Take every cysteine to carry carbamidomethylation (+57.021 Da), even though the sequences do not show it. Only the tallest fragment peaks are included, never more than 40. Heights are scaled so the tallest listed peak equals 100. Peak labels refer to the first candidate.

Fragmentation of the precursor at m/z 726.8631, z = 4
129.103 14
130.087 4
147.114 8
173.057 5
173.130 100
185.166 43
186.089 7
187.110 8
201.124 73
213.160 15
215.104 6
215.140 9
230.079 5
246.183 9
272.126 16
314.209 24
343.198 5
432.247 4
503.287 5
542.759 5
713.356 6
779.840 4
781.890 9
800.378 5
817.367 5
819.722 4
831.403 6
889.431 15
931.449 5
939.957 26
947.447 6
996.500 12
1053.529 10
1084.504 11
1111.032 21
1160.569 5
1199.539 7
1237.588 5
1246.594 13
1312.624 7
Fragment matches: 147.114: y(1) | 246.183: y(2) | 432.247: y(4) | 503.287: y(5) | 800.378: y(7) | 947.447: y(8) | 1084.504: y(9) | 542.759: y(9)++ | 1199.539: y(10) | 1312.624: y(11) | 713.356: y(12)++ | 781.890: y(13)++ | 889.431: y(15)++ | 939.957: y(16)++ | 996.500: y(17)++ | 1053.529: y(18)++ | 1111.032: y(19)++ | 1160.569: y(20)++ | 1246.594: y(22)++ | 831.403: y(22)+++ | 201.124: b(2) | 314.209: b(3) | 129.103: y(1)-H2O | 130.087: y(1)-NH3 | 931.449: y(16)-NH3++ | 1237.588: y(22)-H2O++ | 173.130: a(2) | 173.057: int(GD) | 185.166: int(VL-CO) | 187.110: int(DV-CO) | 213.160: int(VL) | 215.104: int(DV) | 215.140: int(LT) | 230.079: int(DN) | 272.126: int(VGD)
Potential peptides:
#1 TVLVGDVDNLTSQHLIDHFCHAGEVK - very high
Modifications: only the fixed ones
Monoisotopic mass: 2903.4236 Da
Share of listed intensity explained: 95%
Bonds covered: 20 of 25
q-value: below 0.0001
Protein: Probable splicing factor, arginine/serine-rich 7 (LOC113503821, A0A7E5WLV7)
Residues: 172-197
Observed mass: 2903.423 Da
Order not shown by the fragments: T1-V2, G5-D6, S12-Q13, C20-H21, G23-E24

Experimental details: The sample was sourced from Trichoplusia ni. Human UBR4/KCMF1/CALM1 E4 ubiquitin ligase complexes (wild type and deletions of the KCMF1 ZZ-DZB domain, the UBR4 BS2 domain or the UBR4 UBL domain) were purified from insect cells. LC-MS identified insect proteins that copurify with the complexes, looking for proteins lost on domain deletion. Digests with three proteases were used to map the native N-termini of the copurified proteins. Each run is a combined search result covering several complex variants. Recorded for this sample: strain: High Five cells; material: purified recombinant human UBR4/KCMF1/CALM1 complex with copurified insect proteins; extract: HisTrap affinity and size-exclusion purification. The digest was prepared with trypsin. Recorded with HCD fragmentation (instrument: Orbitrap Exploris 480).